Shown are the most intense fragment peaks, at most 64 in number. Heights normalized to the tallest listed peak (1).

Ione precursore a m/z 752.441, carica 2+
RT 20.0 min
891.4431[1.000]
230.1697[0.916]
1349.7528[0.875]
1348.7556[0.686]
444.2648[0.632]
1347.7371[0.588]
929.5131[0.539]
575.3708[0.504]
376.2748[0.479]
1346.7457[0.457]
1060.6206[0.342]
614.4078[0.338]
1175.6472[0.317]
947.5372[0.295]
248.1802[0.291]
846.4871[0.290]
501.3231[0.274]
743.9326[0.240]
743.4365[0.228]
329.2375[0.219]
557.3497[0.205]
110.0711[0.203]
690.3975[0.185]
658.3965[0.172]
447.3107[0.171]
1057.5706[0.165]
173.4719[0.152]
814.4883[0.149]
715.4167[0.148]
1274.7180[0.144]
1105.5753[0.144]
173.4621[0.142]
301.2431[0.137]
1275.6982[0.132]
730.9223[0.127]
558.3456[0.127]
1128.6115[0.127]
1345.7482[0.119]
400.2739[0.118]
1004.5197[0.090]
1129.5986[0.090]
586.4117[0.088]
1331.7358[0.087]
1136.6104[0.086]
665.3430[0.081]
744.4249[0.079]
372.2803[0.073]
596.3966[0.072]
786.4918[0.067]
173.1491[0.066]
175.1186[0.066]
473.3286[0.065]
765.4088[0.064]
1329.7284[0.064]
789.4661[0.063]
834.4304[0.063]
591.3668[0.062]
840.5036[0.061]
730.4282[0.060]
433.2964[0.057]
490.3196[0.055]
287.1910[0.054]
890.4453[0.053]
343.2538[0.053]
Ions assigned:
230.1697 → intact tag
301.2431 → a1
329.2375 → b1
376.2748 → y1
444.2648 → b2
447.3107 → y2
557.3497 → b3
558.3456 → y3-17
575.3708 → y3
658.3965 → b4
690.3975 → y4
715.4167 → b5
743.4365 → prec-18^2
743.9326 → prec-17^2
786.4918 → a6
789.4661 → y5
814.4883 → b6
846.4871 → y6
929.5131 → b7
947.5372 → y7
1057.5706 → b8
1060.6206 → y8
1128.6115 → b9
1175.6472 → y9
ID: [+229.1629]-VDLTGVDQAK[+229.1629], probability 99%
PTMs: a TMT 6/10/11-plex tag on the N-terminus and a TMT 6/10/11-plex tag on K10
Elemental formula: C60[13C]8H116N14[15N]2O21
Calculated mass: 1502.8710 Da
Matched intensity: 48%
Protein: 60S ribosomal protein L6 (CTHT_0009640, G0S0D6)
Protein positions: 109-118
Measured neutral mass: 1502.867 Da

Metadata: Species sampled: Thermochaetoides thermophila. Sample conditions: strain: CGMCC 3.17990; material: mycelium; medium: CCM medium; time: 3 days growth; temperature: 30, 50 and 55 °C mixed in one TMT set; fraction: 15. Protease used: trypsin. Instrument: Q Exactive Plus (fragmentation by HCD).